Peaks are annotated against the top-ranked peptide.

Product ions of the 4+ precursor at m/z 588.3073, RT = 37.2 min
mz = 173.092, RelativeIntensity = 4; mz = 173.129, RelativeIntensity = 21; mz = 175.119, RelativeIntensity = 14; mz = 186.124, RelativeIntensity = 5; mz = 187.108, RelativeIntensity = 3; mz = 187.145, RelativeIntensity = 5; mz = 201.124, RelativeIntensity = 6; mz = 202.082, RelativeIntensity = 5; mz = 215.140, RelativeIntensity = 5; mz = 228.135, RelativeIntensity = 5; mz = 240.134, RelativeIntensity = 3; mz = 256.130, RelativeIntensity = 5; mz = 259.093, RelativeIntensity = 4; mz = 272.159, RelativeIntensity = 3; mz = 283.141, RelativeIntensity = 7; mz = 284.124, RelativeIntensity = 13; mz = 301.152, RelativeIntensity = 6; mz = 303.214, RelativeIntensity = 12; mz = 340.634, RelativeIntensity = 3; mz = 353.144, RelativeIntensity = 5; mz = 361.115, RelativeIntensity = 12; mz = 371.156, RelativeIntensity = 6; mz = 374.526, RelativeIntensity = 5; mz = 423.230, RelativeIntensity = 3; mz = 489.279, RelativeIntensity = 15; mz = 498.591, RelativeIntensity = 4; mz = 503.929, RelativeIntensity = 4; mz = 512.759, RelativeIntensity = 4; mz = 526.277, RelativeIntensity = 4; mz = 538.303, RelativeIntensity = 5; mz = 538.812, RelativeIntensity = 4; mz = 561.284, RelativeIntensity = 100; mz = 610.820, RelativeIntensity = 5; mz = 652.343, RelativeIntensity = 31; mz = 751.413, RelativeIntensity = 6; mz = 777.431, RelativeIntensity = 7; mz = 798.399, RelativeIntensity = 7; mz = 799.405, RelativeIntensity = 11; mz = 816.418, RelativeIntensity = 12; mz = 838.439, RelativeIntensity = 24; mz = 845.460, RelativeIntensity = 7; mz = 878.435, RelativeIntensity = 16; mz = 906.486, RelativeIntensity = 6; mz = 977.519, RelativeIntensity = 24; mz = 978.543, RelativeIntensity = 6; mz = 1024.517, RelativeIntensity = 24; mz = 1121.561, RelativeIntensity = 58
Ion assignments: 175.119 (y1), 303.214 (y2), 489.279 (y4), 652.343 (y5), 751.413 (y6), 838.439 (y7), 1024.517 (y9), 512.759 (y9(2+)), 1121.561 (y10), 561.284 (y10(2+)), 374.526 (y10(3+)), 610.820 (y11(2+)), 186.124 (b2), 816.418 (b8), 798.399 (b8-H2O), 173.092 (int AT), 173.129 (int SL-CO), 187.108 (int SV), 187.145 (int TL-CO), 201.124 (int SL), 202.082 (int NS), 215.140 (int TL), 228.135 (int LN), 259.093 (int EE), 272.159 (int SLA), 283.141 (int NSV-H2O), 284.124 (int PGE), 301.152 (int NSV), 371.156 (int PGES)
Sequence: GKEESLATLNSVPGESVYGEKR
Certainty: 0.99
Other candidates: nothing close
Mods: none; Formula: C100H164N28O37; Matched intensity: 76%; Backbone bonds with an ion: 11 of 21; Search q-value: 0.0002; Organism: Dictyostelium discoideum; Stretches of unproven order: G1-K2, E3-T8, L9-S11, G14-E15, G19-E20

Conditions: Sample origin: Dictyostelium discoideum. Protease used: trypsin. Acquisition details: instrument Q Exactive, fragmentation HCD.